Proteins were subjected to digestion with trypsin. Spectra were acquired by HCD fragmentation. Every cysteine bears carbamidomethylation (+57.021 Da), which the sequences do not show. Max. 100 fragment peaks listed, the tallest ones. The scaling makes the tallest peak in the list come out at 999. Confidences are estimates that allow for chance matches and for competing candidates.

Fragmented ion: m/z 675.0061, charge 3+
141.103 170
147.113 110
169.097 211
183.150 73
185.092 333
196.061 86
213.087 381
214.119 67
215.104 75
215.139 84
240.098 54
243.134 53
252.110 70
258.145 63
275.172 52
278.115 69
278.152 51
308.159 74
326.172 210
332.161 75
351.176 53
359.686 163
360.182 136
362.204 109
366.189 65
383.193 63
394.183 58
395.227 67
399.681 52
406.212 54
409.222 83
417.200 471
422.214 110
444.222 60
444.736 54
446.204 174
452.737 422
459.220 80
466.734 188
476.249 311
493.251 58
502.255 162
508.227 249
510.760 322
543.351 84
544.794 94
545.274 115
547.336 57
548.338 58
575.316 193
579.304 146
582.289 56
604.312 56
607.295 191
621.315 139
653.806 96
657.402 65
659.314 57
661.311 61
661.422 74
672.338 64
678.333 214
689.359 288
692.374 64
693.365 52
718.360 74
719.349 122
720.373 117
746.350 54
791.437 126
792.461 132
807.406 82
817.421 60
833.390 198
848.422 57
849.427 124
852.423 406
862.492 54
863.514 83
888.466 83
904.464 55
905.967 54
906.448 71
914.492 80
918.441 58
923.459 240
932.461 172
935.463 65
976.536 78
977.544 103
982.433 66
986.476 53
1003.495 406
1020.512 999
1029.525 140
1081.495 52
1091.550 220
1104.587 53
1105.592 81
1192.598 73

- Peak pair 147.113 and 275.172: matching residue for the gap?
  The gap comes to 128.059. The residue that fits is glutamine (Q), residue mass 128.059.

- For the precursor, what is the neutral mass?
  The neutral mass is 2021.996 Da, from (m/z − 1.00728) × 3.

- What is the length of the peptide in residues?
  Length: 19 residues.

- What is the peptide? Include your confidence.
  DPLGQAHNVAPAYNVNSQK 0.99

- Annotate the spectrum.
  141.10 internal AP-CO | 147.11 y(1) | 169.10 internal AP | 185.09 a(2) | 213.09 b(2) | 214.12 internal NV | 252.11 internal HN | 258.15 y(2)-NH3 | 275.17 y(2) | 278.12 internal YN | 308.16 b(3)-H2O | 326.17 b(3) | 332.16 internal PAY | 351.18 b(7)-H2O 2+ | 362.20 y(3) | 383.19 b(4) | 394.18 internal GQAH | 417.20 b(8) 2+ | 422.21 internal AHNV | 446.20 internal PAYN | 459.22 y(4)-NH3 | 466.73 b(9) 2+ | 476.25 y(4) | 493.25 b(10)-H2O 2+ | 502.26 b(10) 2+ | 510.76 y(9) 2+ | 545.27 internal PAYNV | 575.32 y(5) | 582.29 b(6) | 604.31 y(17) 3+ | 659.31 b(13)-NH3 2+ | 672.34 y(6)-NH3 | 689.36 y(6) | 719.35 b(7) | 833.39 b(8) | 849.43 y(16) 2+ | 852.42 y(7) | 904.46 a(9) | 905.97 y(17) 2+ | 923.46 y(8) | 932.46 b(9) | 986.48 b(10)-NH3 | 1003.50 b(10) | 1020.51 y(9) | 1091.55 y(10)